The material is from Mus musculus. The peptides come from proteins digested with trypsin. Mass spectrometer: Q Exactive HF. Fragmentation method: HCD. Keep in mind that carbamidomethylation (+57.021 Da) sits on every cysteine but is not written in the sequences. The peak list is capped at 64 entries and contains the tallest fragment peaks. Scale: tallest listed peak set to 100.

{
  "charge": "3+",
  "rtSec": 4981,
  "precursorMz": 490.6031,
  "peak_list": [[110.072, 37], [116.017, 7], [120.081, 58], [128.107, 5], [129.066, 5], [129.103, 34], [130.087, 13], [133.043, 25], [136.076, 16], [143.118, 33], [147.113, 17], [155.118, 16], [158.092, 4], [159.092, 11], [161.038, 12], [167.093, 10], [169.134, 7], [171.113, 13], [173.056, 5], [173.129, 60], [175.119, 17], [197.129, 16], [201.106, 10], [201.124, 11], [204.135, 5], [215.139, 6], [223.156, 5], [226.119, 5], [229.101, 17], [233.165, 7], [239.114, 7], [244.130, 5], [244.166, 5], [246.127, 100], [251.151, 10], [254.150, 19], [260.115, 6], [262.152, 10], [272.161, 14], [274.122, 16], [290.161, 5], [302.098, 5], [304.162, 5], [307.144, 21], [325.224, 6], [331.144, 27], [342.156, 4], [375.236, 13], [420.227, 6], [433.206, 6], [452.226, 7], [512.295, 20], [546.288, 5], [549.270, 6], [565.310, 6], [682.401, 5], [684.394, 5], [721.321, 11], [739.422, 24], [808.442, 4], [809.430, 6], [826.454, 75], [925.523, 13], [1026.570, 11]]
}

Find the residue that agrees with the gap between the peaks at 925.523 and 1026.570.
They sit 101.047 apart, and that matches threonine (T) (residue mass 101.048).

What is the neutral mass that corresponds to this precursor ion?
The m/z less the proton mass (1.00728), all multiplied by 3, is 1468.787 Da.

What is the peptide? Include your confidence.
1) CLGITVSGGIHISR (very strong)

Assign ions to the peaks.
110.072 H immonium | 133.043 a1 | 143.118 int LG-CO | 158.092 y1-NH3 | 171.113 int LG | 173.129 int TV-CO | 175.119 y1 | 197.129 int IT-H2O | 201.124 int TV | 215.139 int IT | 223.156 int IH-CO | 226.119 int VSG-H2O | 244.130 int VSG | 246.127 a2 | 251.151 int IH | 254.150 int GIT-H2O | 262.152 y2 | 272.161 int GIT | 274.122 b2 | 331.144 b3 | 375.236 y3 | 512.295 y4 | 682.401 y6 | 739.422 y7 | 808.442 y8-H2O | 809.430 y8-NH3 | 826.454 y8 | 925.523 y9 | 1026.570 y10

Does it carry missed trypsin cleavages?
No, none.

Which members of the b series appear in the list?
b2 and b3.

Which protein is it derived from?
Fatty acid synthase (Fasn, P19096), residues 1084 to 1097.